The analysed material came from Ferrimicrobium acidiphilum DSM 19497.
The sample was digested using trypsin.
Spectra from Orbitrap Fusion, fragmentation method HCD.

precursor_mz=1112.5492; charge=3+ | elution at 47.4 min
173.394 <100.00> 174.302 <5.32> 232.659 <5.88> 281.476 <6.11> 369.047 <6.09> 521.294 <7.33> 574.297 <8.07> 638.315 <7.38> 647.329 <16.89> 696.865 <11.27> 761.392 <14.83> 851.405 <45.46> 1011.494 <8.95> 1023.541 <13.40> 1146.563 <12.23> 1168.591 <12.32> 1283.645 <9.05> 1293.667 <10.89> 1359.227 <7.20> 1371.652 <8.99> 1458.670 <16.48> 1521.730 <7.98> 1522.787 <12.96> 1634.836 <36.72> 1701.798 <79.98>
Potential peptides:
1. YSGSPKPTLSQFVELPFSSDSAEFNVLSSSK 0.60
Measured neutral mass: 3334.626 Da
Interpreted peaks: 521.294 y5, 638.315 b12-H2O^2+, 647.329 b12^2+, 696.865 b13^2+, 761.392 b14^2+, 851.405 y16^2+, 1146.563 b11, 1168.591 y11, 1293.667 b12, 1634.836 b15, 1701.798 y16